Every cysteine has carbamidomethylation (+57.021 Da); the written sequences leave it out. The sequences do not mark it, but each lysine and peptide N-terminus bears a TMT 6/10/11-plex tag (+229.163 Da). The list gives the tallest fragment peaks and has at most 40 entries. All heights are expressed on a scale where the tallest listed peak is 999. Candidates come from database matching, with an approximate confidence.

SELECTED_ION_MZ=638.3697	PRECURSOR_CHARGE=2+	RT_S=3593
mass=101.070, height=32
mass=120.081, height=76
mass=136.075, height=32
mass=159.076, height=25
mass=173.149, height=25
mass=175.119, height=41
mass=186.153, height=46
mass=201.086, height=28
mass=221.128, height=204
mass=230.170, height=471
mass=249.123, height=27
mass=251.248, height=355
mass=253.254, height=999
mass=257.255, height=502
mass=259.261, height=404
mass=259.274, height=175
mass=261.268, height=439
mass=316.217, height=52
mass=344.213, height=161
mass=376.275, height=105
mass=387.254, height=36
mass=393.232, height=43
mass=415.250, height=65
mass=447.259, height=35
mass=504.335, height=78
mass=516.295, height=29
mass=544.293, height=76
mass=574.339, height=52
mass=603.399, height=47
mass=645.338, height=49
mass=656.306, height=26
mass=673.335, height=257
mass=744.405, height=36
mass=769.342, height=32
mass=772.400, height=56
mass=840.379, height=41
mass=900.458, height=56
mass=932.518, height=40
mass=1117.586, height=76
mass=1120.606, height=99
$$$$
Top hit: NAEEVQK (99%)
Molecular formula: C49[13C]8H96N12[15N]2O18
Monoisotopic mass: 1274.7236 Da
Error: +1.0 ppm
Bonds covered: 6 of 6
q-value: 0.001
Residues whose order the peaks leave open: none
Labelled peaks:
230.170  tag ion
673.335  b4
344.213  b1
376.275  y1
504.335  y2
544.293  b3
415.250  b2
772.400  b5
900.458  b6
316.217  a1
645.338  a4
603.399  y3
932.518  y6
387.254  a2
744.405  a5
101.070  Q immonium
516.295  a3
656.306  b4-NH3

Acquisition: The analysed material came from Mytilus galloprovincialis. Sample details: material: oocytes; multiplexed conditions: seawater control, DMSO 1.5 M, ethylene glycol 1.5 M, each cryoprotectant with flash freezing or monitored slow freezing; fraction: 2. The peptides result from digestion with trypsin. Data acquired on LTQ Orbitrap Elite.